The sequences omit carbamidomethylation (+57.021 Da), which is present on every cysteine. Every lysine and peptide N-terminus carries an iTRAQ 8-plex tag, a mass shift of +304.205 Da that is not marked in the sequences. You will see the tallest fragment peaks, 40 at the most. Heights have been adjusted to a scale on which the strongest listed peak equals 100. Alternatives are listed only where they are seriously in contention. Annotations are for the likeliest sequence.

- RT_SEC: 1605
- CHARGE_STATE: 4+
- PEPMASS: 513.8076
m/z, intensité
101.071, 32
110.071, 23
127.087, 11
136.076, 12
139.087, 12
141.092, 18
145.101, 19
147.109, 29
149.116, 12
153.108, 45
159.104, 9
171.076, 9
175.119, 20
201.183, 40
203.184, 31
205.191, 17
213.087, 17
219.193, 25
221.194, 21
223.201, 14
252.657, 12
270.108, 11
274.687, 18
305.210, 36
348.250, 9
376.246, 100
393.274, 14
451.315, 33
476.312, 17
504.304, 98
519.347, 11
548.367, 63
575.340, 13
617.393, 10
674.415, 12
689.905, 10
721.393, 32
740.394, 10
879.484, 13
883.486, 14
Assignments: y1 +K at 451.315, y2 +P at 548.367, y2^2 at 274.687, y4^2 +GK at 519.347, y7^2 +PDE at 689.905, b1 +A at 376.246, b2 +Q at 504.304, b3 +L at 617.393, b4 +G at 674.415, a1 at 348.250, a2 at 476.312, internal-GPD at 270.108, imm. Q at 101.071, intact tag at 305.210
Best hit: AQLGPDEGKPK
Certainty: 0.99
Calculated monoisotopic mass: 2051.2143 Da
Error: -6.3 ppm
Matched intensity: 48%
Stretches of unproven order: P5-E7, G8-K9

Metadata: The sample was prepared from Capra hircus. Conditions of this sample: strain: Anhui white goat; material: ovary; itraq mix: prepubertal and pubertal ovaries. The proteins were cleaved with trypsin. Measured on Q Exactive HF.